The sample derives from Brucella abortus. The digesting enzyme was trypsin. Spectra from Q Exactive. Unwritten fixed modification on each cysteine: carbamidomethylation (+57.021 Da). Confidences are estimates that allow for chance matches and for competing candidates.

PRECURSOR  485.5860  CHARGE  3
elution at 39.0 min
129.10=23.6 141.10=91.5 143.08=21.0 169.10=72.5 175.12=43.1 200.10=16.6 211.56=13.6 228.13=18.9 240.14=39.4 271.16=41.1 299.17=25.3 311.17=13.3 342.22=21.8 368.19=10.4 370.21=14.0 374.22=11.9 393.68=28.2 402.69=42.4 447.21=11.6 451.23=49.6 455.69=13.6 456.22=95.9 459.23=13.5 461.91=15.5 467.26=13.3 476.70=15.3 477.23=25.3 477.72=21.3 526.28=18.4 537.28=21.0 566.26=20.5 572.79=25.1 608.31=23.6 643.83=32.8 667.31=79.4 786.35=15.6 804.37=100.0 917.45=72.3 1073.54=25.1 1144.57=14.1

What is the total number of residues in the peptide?
Number of residues: 14.

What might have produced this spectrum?
  APAAAGVIHTDFER - 99%

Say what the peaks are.
a2 at 141.10, internal AA at 143.08, b2 at 169.10, y1 at 175.12, internal AAG at 200.10, b3 at 240.14, internal AAGV at 299.17, b4 at 311.17, internal PAAAG at 368.19, y6-H2O^2 at 393.68, y6^2 at 402.69, y3 at 451.23, y7^2 at 459.23, y13^3 at 461.91, internal PAAAGV at 467.26, y9^2 at 537.28, y4 at 566.26, y10^2 at 572.79, y11^2 at 608.31, y12^2 at 643.83, y5 at 667.31, y6-H2O at 786.35, y6 at 804.37, y7 at 917.45, y9 at 1073.54, y10 at 1144.57